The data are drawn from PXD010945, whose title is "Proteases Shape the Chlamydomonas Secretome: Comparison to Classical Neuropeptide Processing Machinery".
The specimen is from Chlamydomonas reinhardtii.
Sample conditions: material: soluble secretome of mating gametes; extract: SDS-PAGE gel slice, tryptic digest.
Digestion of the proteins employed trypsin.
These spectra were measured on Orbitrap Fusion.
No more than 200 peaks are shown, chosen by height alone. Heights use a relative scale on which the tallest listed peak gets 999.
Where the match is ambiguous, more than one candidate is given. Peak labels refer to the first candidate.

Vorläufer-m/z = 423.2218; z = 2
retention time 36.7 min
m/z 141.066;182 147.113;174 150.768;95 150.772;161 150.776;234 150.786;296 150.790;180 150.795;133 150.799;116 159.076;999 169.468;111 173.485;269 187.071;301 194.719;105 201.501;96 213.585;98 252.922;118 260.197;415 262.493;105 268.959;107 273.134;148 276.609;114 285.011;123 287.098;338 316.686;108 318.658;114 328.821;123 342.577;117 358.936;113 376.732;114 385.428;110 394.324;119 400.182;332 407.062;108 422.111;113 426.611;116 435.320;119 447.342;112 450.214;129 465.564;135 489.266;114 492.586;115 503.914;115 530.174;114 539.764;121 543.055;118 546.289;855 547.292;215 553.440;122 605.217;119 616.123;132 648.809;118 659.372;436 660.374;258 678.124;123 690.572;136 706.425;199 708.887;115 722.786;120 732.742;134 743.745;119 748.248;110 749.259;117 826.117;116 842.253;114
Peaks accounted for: y1 at 147.113, y2 at 260.197, y4 at 489.266, y5 at 546.289, y6 at 659.372, b2 at 187.071, a2 at 159.076, int(GND) at 287.098, int(LGND) at 400.182, y5 13C at 547.292, y6 13C at 660.374
Candidate: DALGNDIK 98%
Formula: C35H60N10O14 | Explained intensity: 39% | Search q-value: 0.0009 | Source protein: Cytochrome b6-f complex iron-sulfur subunit, chloroplastic (petC, P49728) | Protein positions: 84-91 | Measured neutral mass: 844.429 Da